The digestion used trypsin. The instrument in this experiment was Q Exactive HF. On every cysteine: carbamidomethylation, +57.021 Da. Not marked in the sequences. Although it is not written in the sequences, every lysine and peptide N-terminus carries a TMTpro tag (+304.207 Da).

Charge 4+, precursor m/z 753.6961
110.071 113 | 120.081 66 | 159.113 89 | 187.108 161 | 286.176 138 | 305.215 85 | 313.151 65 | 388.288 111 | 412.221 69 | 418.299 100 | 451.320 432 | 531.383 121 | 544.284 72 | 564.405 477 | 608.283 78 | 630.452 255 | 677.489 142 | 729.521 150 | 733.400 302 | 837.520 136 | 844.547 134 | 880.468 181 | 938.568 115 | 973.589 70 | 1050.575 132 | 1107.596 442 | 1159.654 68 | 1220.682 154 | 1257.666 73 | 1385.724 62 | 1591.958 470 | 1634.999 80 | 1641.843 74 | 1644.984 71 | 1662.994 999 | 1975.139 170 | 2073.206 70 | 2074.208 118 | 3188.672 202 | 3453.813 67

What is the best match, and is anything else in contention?
ILVVDEADKAPTNVTCILK (high, 99%)

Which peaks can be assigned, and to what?
305.215 cleaved tag, 313.151 PTN internal, 412.221 PTNV internal, 418.299 b1, 451.320 y1, 531.383 b2, 564.405 y2, 630.452 b3, 677.489 y3, 729.521 b4, 837.520 y4, 844.547 b5, 938.568 y5, 973.589 b6, 1159.654 b8, 1591.958 b9, 1634.999 a10, 1644.984 b10-H2O, 1662.994 b10, 1975.139 b13, 2074.208 b14